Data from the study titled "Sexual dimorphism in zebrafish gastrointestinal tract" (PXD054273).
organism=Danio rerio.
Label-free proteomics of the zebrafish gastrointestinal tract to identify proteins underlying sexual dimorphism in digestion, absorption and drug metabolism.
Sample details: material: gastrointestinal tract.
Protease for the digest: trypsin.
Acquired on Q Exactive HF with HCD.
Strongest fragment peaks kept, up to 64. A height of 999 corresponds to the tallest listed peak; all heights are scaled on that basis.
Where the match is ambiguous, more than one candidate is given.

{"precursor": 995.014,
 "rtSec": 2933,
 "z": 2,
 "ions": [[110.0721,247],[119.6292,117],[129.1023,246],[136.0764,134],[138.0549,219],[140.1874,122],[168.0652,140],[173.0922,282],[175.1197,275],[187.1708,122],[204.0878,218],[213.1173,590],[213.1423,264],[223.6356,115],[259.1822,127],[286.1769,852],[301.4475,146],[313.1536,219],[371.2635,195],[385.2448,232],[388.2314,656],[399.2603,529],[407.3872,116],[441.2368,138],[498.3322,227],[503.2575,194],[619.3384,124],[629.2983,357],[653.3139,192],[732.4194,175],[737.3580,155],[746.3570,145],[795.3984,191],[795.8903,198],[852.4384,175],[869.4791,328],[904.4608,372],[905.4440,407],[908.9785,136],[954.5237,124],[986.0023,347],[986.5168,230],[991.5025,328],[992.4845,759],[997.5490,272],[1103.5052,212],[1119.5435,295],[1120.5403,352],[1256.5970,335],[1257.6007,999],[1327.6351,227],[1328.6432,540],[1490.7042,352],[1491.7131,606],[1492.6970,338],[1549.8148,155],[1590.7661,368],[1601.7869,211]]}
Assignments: [(1257.60, "y12+"), (286.18, "b3+"), (992.48, "y10+"), (388.23, "y4+"), (1491.71, "y14+"), (1328.64, "y13+"), (399.26, "b4+"), (905.44, "y9+"), (1590.77, "y15+"), (629.30, "y12++"), (1120.54, "y11+"), (986.00, "parent-H2O++"), (869.48, "b8+"), (173.09, "b2+"), (175.12, "y1+"), (997.55, "b9+"), (110.07, "immonium H"), (986.52, "parent-NH3++"), (498.33, "b5+"), (313.15, "internal-QSP"), (1103.51, "y11-NH3+"), (1601.79, "b15+"), (795.89, "y15++"), (371.26, "a4+"), (503.26, "y5+"), (852.44, "y16++"), (732.42, "b7+"), (737.36, "y7+"), (746.36, "y14++"), (908.98, "y17++"), (136.08, "immonium Y")]
ID: TALIVYAHQSPASFN[+0.9840]AAAR
Probability: 99%
Elemental formula: C89H137N25O27; Bonds covered: 13 of 18; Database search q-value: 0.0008; Protein match: NAD(P)H dehydrogenase [quinone] 1 (nqo1, A0A2R8PW65); Organism: Danio rerio; Precursor neutral mass: 1988.013 Da; Order not fixed by the main ion series: T1-A2, P11-A12, S13-F14